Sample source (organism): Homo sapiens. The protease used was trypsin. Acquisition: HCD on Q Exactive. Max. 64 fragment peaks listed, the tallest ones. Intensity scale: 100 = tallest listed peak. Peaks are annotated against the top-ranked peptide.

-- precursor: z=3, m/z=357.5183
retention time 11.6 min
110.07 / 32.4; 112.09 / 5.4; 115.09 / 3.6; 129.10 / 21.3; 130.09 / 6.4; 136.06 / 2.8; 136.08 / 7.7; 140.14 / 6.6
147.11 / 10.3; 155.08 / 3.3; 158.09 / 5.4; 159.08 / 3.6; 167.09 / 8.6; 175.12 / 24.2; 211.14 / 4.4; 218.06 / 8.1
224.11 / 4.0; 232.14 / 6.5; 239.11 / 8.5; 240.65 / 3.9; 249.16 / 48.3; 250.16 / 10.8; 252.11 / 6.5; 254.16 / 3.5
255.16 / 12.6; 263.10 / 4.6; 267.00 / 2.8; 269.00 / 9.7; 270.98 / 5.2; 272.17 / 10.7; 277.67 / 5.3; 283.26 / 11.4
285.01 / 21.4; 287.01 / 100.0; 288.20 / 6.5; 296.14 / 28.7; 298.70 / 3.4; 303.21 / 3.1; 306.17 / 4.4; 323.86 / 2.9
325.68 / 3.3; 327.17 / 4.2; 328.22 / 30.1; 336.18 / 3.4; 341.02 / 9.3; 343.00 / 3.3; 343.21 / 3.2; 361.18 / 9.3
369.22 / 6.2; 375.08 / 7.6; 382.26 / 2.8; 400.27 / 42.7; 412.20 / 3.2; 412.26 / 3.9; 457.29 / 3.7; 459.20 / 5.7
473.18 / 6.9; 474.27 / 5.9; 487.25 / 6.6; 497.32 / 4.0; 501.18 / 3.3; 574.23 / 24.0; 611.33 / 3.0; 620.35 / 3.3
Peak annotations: [(147.11, "y1"), (303.21, "y2"), (400.27, "y3"), (497.32, "y4"), (249.16, "y4++"), (159.08, "b1"), (296.14, "b2"), (459.20, "b3"), (574.23, "b4"), (129.10, "y1-H2O"), (130.09, "y1-NH3"), (382.26, "y3-H2O"), (240.65, "y4-NH3++"), (110.07, "immonium H"), (112.09, "immonium R-NH3"), (136.08, "immonium Y")]
Hits: {"[Carbamidomethyl]-THYDPPRK": "moderate", "TH[Carbamidomethyl]YDPPRK": "very weak"}
Too few site-determining ions to place the modification firmly.
Precursor neutral mass: 1069.533 Da